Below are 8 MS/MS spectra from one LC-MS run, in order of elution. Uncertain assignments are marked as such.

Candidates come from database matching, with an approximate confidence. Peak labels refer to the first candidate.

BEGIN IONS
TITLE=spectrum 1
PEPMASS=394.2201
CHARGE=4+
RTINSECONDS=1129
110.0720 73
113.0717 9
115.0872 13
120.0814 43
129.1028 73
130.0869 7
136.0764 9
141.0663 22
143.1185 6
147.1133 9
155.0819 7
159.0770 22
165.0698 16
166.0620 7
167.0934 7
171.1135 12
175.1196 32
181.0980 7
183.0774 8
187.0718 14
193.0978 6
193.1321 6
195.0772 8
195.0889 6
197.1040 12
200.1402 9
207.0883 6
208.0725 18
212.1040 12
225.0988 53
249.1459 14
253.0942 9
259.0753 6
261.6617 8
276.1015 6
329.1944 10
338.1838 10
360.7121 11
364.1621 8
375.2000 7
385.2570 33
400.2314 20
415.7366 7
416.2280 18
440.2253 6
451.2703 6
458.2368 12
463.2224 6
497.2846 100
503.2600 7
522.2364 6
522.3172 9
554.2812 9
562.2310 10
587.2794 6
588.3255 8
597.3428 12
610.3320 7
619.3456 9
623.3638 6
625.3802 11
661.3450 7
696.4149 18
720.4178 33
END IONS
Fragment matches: y1 +R at 175.1196 | y3 +PQ at 400.2314 | y4 +P at 497.2846 | y4(2+) at 249.1459 | y5 +K at 625.3802 | y6 +A at 696.4149 | b3 +LSH at 338.1838 | y11-NH3(2+) at 610.3320 | internal-KPPQ at 451.2703 | immonium H at 110.0720
Rank 1: LSHPTAN(+0.98)RAKPPQR
Match confidence: leaning, 75%
Also possible: something unlisted, doubtful, 25%

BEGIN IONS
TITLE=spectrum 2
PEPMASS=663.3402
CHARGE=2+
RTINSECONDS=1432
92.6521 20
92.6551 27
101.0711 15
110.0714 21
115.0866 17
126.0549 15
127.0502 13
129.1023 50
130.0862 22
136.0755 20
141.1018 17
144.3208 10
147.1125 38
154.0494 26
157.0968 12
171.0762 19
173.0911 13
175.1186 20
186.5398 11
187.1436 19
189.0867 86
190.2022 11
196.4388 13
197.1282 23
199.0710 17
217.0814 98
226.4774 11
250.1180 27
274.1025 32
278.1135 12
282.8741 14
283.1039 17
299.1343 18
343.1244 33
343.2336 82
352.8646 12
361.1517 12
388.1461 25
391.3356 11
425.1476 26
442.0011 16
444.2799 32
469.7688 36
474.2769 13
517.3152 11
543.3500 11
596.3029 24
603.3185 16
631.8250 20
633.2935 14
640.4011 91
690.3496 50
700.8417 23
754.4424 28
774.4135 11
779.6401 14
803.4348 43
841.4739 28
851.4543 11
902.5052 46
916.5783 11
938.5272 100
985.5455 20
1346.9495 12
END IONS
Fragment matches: y1 +K at 147.1125 | y3 +PV at 343.2336 | y4 +T at 444.2799 | y5 +V at 543.3500 | y6 +P at 640.4011 | y7 +N at 754.4424 | y8 +S at 841.4739 | y9 +P at 938.5272 | y9(2+) at 469.7688 | b2 +SE at 217.0814 | b3 +G at 274.1025 | b4 +N at 388.1461 | y1-H2O at 129.1023 | y1-NH3 at 130.0862 | b2-H2O at 199.0710 | a2 at 189.0867 | internal-PV at 197.1282 | internal-NPS at 299.1343 | internal-PSNPVT at 596.3029
Rank 1: SEGNPSNPVTPVK
Match confidence: leaning, 75%
Also possible: something unlisted, doubtful, 25%

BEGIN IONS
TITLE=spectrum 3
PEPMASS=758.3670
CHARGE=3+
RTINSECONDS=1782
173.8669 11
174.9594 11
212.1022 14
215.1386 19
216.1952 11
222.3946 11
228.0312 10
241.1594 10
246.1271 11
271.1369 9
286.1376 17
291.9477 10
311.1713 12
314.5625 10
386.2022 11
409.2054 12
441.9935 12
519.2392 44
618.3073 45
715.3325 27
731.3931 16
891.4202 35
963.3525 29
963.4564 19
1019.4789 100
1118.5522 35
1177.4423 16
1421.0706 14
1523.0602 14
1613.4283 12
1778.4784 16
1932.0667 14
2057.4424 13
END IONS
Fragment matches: y4 at 519.2392 | y5 +V at 618.3073 | y6 +I at 731.3931 | y7 +C(+57.02) at 891.4202 | y9 +GA at 1019.4789 | y10 +V at 1118.5522 | b3 +AAQ at 271.1369 | b7 at 715.3325 | y3-H2O at 386.2022 | internal-PN at 212.1022
Rank 1: AAQNSKDPNTQVGAC(+57.02)IVN(+0.98)QEK
Match confidence: fairly confident, 85%
Also possible: something unlisted, doubtful, 15%
Error: +1.7 ppm
Share of listed intensity explained: 52%
Order not shown by the fragments: A1-Q3, N4-D7, P8-Q11, G13-A14, N18-K21

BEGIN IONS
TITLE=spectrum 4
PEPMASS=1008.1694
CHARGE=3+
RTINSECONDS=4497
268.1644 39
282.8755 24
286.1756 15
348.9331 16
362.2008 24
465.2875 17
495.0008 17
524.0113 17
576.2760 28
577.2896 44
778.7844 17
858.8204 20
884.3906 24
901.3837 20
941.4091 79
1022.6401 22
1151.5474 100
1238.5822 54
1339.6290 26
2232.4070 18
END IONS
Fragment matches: y3 +QSK at 362.2008 | y5 +SQ at 577.2896 | y7 +C(+57.02)F at 884.3906 | y8 +G at 941.4091 | y10 +PI at 1151.5474 | y10(2+) at 576.2760 | y11 +S at 1238.5822 | y12 +T at 1339.6290 | b3 +ITA at 286.1756 | b3-H2O at 268.1644
Rank 1: ITALAKPVNRSN(+0.98)SVDDTSPIGC(+57.02)FSQQSK as its M+1 isotope
Match confidence: tentative, 45%
Also possible: ITALAKPVN(+0.98)RSNSVDDTSPIGC(+57.02)FSQQSK as its M+1 isotope, tentative, 40%; something unlisted, doubtful, 15%

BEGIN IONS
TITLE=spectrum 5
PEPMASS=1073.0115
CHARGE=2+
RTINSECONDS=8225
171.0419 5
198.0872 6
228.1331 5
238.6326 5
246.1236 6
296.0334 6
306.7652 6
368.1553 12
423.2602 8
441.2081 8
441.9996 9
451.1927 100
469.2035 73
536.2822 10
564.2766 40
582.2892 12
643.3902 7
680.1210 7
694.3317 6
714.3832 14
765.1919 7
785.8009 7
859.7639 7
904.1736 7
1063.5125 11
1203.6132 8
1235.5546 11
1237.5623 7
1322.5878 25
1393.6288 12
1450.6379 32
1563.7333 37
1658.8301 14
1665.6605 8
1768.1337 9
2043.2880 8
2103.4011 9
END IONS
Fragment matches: y3 +YLK at 423.2602 | y5 +YQ at 714.3832 | y8 +YAD at 1063.5125 | y10 +GD at 1235.5546 | y11 +S at 1322.5878 | y12 +A at 1393.6288 | y13 +G at 1450.6379 | y14 +L at 1563.7333 | b4 at 368.1553 | b5 +T at 469.2035 | b6 +I at 582.2892 | b5-H2O at 451.1927 | b6-H2O at 564.2766 | a5 at 441.2081
Rank 1: VN(-17.03)GNTILGASGDYADYQYLK
Match confidence: doubtful, 35%
Also possible: VNGN(-17.03)TILGASGDYADYQYLK, doubtful, 35%; something unlisted, doubtful, 30%
The fragments leave the site open.

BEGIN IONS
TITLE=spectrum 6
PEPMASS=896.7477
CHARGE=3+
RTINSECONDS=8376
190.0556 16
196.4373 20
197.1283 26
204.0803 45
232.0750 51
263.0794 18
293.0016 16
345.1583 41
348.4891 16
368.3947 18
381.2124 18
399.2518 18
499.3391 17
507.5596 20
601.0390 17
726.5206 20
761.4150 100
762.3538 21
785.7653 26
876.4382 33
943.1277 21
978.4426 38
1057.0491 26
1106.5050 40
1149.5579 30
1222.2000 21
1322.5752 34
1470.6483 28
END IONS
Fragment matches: y6 at 761.4150 | y6(2+) at 381.2124 | y7 +D at 876.4382 | y11 at 1322.5752 | b2 +C(+57.02)A at 232.0750 | b3 +I at 345.1583 | b8 at 978.4426 | b9 +Q at 1106.5050 | a2 at 204.0803
Rank 1: C(+57.02)AITNRFDQLFDDESDPFEQLK
Match confidence: fairly confident, 90%
Also possible: none in contention
Error: +1.5 ppm
Share of listed intensity explained: 50%
Order not shown by the fragments: C1-A2, T4-D8, L10-F11, D12-S15, P17-K22

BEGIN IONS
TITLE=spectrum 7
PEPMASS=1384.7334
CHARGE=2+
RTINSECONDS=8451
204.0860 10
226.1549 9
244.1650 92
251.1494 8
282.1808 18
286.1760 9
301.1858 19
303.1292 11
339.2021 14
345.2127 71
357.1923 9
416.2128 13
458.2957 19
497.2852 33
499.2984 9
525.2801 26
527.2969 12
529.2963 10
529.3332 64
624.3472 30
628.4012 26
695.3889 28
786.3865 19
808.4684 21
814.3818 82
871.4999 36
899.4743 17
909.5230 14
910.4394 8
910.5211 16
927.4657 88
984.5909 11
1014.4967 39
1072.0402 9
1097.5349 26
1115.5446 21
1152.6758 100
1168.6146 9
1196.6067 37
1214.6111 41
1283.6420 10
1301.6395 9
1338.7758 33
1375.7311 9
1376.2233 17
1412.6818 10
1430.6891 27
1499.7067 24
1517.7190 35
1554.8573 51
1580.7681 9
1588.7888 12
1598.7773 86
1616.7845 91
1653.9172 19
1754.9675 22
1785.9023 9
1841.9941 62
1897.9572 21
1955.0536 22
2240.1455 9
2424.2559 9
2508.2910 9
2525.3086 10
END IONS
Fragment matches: y2 +PK at 244.1650 | y3 +T at 345.2127 | y4 +I at 458.2957 | y5 +A at 529.3332 | y6 +V at 628.4012 | y8 +GW at 871.4999 | y9 +L at 984.5909 | y11 +PA at 1152.6758 | y13 +SV at 1338.7758 | y15 +SE at 1554.8573 | y16 +V at 1653.9172 | y17 +T at 1754.9675 | y18 +S at 1841.9941 | b3 +SSQ at 303.1292 | b4 +L at 416.2128 | b7 +FNH at 814.3818 | b8 +L at 927.4657 | b9 +S at 1014.4967 | b10 +T at 1115.5446 | b11 +V at 1214.6111 | b12 +S at 1301.6395 | b13 +E at 1430.6891 | b14 +S at 1517.7190 | b15 +V at 1616.7845 | b18 +PAL at 1897.9572 | b21 +GWV at 2240.1455 | b23 +AI at 2424.2559 | b24 +T at 2525.3086 | y2-H2O at 226.1549 | y22-NH3(2+) at 1168.6146 | b8-NH3 at 910.4394 | b10-H2O at 1097.5349 | b11-H2O at 1196.6067 | b12-H2O at 1283.6420 | b13-H2O at 1412.6818 | b14-H2O at 1499.7067 | b15-H2O at 1598.7773 | b24-NH3 at 2508.2910 | a7 at 786.3865 | a8 at 899.4743 | a15 at 1588.7888 | prec-H2O(2+) at 1375.7311 | prec-NH3(2+) at 1376.2233 | internal-HL at 251.1494 | internal-PAL at 282.1808 | internal-AIT at 286.1760 | internal-PALG at 339.2021 | internal-LGW at 357.1923 | internal-PALGW at 525.2801 | internal-PALGWV at 624.3472
Rank 1: SSQLFNHLSTVSESVPALGWVAITPK
Match confidence: confident, 99%
Also possible: none in contention
Error: -0.8 ppm
Share of listed intensity explained: 87%
Order not shown by the fragments: S1-Q3, F5-H7, P16-A17, G19-W20, P25-K26

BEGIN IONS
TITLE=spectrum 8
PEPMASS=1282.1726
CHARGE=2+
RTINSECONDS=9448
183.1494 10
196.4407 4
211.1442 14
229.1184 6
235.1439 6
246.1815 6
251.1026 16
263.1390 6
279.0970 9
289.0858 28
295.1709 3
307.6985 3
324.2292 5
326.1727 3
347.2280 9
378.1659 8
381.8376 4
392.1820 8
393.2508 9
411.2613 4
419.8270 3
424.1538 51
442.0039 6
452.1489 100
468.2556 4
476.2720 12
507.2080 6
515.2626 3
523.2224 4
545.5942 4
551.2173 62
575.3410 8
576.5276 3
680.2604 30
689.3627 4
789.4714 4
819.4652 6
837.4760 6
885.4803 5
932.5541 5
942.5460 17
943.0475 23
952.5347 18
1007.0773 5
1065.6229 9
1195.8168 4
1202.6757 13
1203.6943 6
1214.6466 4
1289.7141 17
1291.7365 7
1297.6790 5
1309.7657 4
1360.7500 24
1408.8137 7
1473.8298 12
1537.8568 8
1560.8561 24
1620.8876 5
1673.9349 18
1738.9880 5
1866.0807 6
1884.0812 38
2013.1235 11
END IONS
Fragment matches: b7 at 789.4714 | b8 +Y at 952.5347
Rank 1: RFLSSVVYRSQYSC(+57.02)QPGLFLR
Match confidence: doubtful, 25%
Also possible: LPM(+15.99)AFLLQVYAPISGQDRSFHR as its M+1 isotope, doubtful, 15%; something unlisted, tentative, 60%
More than one sequence is compatible with the scan.

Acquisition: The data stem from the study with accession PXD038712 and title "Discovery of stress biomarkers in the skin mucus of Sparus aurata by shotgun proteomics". Organism(s): Sparus aurata. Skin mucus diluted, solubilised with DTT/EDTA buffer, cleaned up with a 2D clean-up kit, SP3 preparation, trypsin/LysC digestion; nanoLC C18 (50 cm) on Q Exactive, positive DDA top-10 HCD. Sample details: material: skin mucus; treatment: hypoxia. Enzyme used for proteolysis: trypsin. Acquisition was done on Q Exactive.